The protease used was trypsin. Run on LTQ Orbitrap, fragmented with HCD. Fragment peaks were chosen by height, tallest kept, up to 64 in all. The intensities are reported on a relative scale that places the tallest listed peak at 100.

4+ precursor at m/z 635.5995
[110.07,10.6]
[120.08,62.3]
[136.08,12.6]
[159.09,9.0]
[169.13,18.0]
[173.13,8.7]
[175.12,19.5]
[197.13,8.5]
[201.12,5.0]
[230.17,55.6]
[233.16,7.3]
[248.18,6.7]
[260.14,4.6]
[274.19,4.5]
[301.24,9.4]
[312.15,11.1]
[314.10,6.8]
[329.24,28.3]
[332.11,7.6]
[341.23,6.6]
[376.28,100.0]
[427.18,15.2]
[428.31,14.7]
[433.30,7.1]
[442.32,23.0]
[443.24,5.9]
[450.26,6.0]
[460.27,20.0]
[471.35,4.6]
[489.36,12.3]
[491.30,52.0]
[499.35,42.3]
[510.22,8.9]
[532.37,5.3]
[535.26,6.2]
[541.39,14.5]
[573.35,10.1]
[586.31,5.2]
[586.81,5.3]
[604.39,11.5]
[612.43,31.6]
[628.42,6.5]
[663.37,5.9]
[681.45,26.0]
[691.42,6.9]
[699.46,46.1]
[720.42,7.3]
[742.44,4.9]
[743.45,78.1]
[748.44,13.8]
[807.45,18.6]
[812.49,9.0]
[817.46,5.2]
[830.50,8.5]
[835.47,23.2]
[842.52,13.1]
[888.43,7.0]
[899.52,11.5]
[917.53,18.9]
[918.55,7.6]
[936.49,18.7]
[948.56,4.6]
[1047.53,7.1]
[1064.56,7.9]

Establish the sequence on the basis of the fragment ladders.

Converting the precursor at m/z 635.5995 (4+) to neutral mass gives 2538.369 Da.

We read the y series from the C-terminus, starting from water plus a proton (19.018):
y1 376.28: +357.26 = K(+229.16)
y2 491.30: +115.02 = D
y3 604.39: +113.09 = L/I
y4 691.42: +87.03 = S
y5 748.44: +57.02 = G
y6 835.47: +87.03 = S
y7 948.56: +113.09 = L/I
Taking the last y ion from MH+ leaves 1590.82 = a gap that this step does not resolve

Reading from the N-terminal end, the b series starts at a proton (1.007):
b1 329.24: +328.23 = V with the terminal +229.16
b2 428.31: +99.07 = V
b3 499.35: +71.04 = A
b4 612.43: +113.08 = L/I
b5 699.46: +87.03 = S
b6 830.50: +131.04 = M
b7 917.53: +87.03 = S

b 917.53 plus y 948.56 differs from the neutral mass plus two protons by 674.29 = a gap that this step does not resolve

Result: (+229.16)-VVALSMS<674.29>LSGSLDK(+229.16), incomplete where a mass is shown. Leu and Ile weigh the same, so both are written L.

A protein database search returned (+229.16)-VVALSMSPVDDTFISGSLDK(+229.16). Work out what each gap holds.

The gap of 674.29 is PVDDTF, calculated 674.291.
The peptide's calculated mass is 2538.366 Da.

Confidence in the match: firm, 99%
Ion assignments:
mz,ion
120.08,Imm-F
169.13,int PV-CO
173.13,int LS-CO
197.13,int PV
201.12,int LS
230.17,intact tag
301.24,a1
312.15,int PVD
314.10,int DDT-H2O
329.24,b1
332.11,int DDT
376.28,y1
427.18,int PVDD
428.31,b2
471.35,a3
491.30,y2
499.35,b3
604.39,y3
612.43,b4
681.45,b5-H2O
691.42,y4
699.46,b5
748.44,y5
812.49,b6-H2O
817.46,y6-H2O
830.50,b6
835.47,y6
899.52,b7-H2O
917.53,b7
948.56,y7
1047.53,y18-H2O^2+